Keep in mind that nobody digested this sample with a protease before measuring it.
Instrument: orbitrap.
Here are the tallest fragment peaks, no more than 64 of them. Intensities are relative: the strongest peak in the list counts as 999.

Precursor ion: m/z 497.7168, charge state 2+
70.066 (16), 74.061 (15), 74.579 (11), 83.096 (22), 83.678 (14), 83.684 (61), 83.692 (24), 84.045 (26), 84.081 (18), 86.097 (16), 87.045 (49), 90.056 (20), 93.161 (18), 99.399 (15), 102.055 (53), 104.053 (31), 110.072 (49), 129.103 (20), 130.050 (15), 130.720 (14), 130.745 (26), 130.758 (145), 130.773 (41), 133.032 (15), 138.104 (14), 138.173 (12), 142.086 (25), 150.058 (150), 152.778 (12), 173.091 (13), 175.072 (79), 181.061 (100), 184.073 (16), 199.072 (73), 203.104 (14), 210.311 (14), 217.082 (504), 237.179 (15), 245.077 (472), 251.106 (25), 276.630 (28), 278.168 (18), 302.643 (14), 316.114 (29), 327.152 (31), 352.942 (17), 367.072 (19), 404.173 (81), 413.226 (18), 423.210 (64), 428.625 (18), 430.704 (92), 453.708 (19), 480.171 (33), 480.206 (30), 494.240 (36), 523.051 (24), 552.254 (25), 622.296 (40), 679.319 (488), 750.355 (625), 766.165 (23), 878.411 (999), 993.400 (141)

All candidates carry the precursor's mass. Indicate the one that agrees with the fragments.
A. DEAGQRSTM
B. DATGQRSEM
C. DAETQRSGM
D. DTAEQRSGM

Answer: A
Match counts for b and y ions: 8 for A, 1 for B, 3 for C and 2 for D.

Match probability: 99%
Matched peaks: 150.058 y1 | 251.106 y2 | 494.240 y4 | 622.296 y5 | 679.319 y6 | 750.355 y7 | 245.077 b2 | 316.114 b3 | 302.643 y5-H2O²⁺ | 217.082 a2 | 413.226 int. AGQR | 74.061 immonium T | 84.045 immonium E-H2O | 102.055 immonium E | 104.053 immonium M